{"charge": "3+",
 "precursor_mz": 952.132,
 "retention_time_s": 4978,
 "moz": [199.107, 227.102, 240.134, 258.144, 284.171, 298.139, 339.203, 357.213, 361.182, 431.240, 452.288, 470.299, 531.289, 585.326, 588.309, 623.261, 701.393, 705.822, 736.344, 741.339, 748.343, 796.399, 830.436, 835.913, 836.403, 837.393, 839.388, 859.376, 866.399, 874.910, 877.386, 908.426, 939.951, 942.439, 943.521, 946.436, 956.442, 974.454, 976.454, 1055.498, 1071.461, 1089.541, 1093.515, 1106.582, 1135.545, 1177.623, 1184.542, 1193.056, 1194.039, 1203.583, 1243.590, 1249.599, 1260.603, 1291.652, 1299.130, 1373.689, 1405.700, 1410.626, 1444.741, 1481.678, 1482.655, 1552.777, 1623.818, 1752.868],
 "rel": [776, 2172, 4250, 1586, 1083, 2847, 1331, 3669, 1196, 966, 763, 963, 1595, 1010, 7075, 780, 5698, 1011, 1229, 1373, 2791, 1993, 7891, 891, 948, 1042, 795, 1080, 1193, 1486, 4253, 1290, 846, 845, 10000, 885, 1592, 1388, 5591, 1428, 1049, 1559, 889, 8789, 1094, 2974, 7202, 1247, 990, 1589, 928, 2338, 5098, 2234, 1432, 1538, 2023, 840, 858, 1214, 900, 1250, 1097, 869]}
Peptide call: EKVLDEEMKEAFNNAYLELGGLGER
Conf.: 0.99
Mods: none
Molecular formula: C124H196N32O43S
Monoisotopic mass: 2853.3855 Da
Bond coverage: 18 of 24
Observed mass: 2853.374 Da
Peak assignments: b2-H2O 240.134, b2 258.144, b3-H2O 339.203, b3 357.213, y3 361.182, b4-H2O 452.288, b4 470.299, y5 531.289, b5 585.326, y6 588.309, y7 701.393, y8 830.436, b14++ 839.388, b15-NH3++ 866.399, b15++ 874.910, y9 943.521, b16++ 956.442, b8 974.454, y10 1106.582, y20++ 1135.545, y11 1177.623, y21-NH3++ 1184.542, y21++ 1193.056, y22++ 1249.599, y12 1291.652, y23++ 1299.130, y13 1405.700, y14 1552.777, y15 1623.818, y16 1752.868

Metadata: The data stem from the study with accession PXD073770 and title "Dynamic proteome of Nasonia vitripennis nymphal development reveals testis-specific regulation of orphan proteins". The sample was taken from Nasonia vitripennis. The digestion used trypsin. MS/MS acquired on Q Exactive HF.